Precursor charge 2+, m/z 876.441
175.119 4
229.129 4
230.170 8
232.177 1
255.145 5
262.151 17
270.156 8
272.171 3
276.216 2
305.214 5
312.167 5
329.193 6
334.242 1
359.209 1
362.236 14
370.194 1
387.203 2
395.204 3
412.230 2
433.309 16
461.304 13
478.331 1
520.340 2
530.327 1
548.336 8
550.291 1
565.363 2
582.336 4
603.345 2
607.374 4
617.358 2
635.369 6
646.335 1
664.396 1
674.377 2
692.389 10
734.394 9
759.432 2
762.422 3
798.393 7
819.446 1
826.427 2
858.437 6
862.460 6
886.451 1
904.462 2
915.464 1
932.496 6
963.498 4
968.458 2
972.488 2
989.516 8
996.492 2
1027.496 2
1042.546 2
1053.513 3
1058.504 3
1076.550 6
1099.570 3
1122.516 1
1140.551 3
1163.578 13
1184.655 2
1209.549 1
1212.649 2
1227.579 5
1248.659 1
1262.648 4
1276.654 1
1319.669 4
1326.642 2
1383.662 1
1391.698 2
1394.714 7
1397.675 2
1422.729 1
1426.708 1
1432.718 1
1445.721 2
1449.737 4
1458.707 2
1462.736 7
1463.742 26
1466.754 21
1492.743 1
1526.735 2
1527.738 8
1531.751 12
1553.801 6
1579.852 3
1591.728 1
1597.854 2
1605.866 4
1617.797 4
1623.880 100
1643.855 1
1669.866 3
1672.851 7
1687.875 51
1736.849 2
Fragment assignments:
| m/z | ion |
|---|---|
| 433.309 | a2 |
| 362.236 | b1 |
| 1163.578 | b10 |
| 461.304 | b2 |
| 692.389 | b5 |
| 548.336 | b3 |
| 635.369 | b4 |
| 862.460 | b7 |
| 329.193 | y3 |
| 312.167 | y3-NH3 |
| 1227.579 | y13-CH4SO |
| 255.145 | y2-NH3 |
| 305.214 | whole tag |
| 175.119 | y1 |
| 607.374 | a4 |
| 582.336 | y6-CH4SO |
| 272.171 | y2 |
| 1140.551 | y12-CH4SO |
| 1099.570 | b10-CH4SO |
| 1053.513 | y11-CH4SO |
| 520.340 | a3 |
| 826.427 | y8-CH4SO |
| 1042.546 | b9-CH4SO |
| 674.377 | b5-H2O |
| 996.492 | y10-CH4SO |
| 1326.642 | y14-CH4SO |
| 617.358 | b4-H2O |
| 1212.649 | b11-CH4SO |
| 412.230 | y4-CH4SO |
| 646.335 | y6 |
| 1248.659 | a11 |
| 334.242 | a1 |
| 1276.654 | b11 |
| 664.396 | a5 |
| 530.327 | b3-H2O |
Proposed peptides: {"(+304.21)-GVSSGP(+15.99)GPM(+15.99)GLM(+15.99)GPR": "uncertain", "(+304.21)-GVSSGP(+15.99)GP(+15.99)MGLM(+15.99)GPR": "outside chance"}
Neutral mass: 1750.867 Da

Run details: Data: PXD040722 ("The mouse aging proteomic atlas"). Derived from Mus musculus. Sample details: strain: C57BL/6J; genotype: wild type; mixed in run: ages 6, 15, 24 and 30 months. Digestion of the proteins employed trypsin. Instrument for these spectra: Orbitrap Fusion Lumos.